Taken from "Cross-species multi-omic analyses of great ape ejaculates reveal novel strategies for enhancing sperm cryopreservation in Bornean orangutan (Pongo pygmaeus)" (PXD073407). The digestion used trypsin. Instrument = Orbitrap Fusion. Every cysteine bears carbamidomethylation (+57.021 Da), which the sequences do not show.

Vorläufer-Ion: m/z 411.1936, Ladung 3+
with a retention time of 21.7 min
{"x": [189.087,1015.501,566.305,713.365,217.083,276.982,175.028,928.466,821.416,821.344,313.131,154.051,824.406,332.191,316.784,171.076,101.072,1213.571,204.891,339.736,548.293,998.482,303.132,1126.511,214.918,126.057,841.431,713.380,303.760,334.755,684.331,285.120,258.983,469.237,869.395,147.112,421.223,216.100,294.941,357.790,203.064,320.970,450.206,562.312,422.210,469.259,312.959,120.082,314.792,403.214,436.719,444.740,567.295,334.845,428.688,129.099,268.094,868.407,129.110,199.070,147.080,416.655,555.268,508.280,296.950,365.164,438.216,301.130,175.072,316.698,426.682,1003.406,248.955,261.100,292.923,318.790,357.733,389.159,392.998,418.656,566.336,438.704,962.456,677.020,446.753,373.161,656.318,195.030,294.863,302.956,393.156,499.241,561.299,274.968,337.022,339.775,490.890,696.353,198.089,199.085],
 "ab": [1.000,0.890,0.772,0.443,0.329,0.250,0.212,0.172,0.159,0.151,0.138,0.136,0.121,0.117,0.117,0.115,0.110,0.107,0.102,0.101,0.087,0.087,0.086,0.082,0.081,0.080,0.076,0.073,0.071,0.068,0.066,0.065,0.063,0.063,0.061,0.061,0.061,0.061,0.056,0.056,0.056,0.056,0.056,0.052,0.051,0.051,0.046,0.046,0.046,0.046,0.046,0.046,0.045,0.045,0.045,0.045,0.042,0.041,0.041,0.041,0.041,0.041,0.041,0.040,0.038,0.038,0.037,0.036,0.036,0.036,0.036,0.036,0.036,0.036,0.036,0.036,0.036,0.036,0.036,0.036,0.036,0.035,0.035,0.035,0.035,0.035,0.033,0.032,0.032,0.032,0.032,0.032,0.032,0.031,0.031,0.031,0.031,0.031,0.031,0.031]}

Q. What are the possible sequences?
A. SESSQFPHGQK
P(correct): 99%

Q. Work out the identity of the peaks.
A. 101.072 [imm(Q)] | 120.082 [imm(F)] | 147.112 [y1] | 175.072 [SS internal] | 189.087 [a2] | 198.089 [SQ-H2O internal] | 199.070 [b2-H2O] | 216.100 [SQ internal] | 217.083 [b2] | 285.120 [SSQ-H2O internal] | 303.132 [SSQ internal] | 332.191 [y3] | 421.223 [y7++] | 469.259 [y4] | 499.241 [y9-H2O++] | 566.305 [y5] | 696.353 [y6-NH3] | 713.380 [y6] | 824.406 [y7-NH3] | 841.431 [y7] | 928.466 [y8] | 998.482 [y9-NH3] | 1015.501 [y9] | 1126.511 [y10-H2O]

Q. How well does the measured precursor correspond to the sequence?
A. Against the calculated m/z of 411.1949, the error is -3.2 ppm.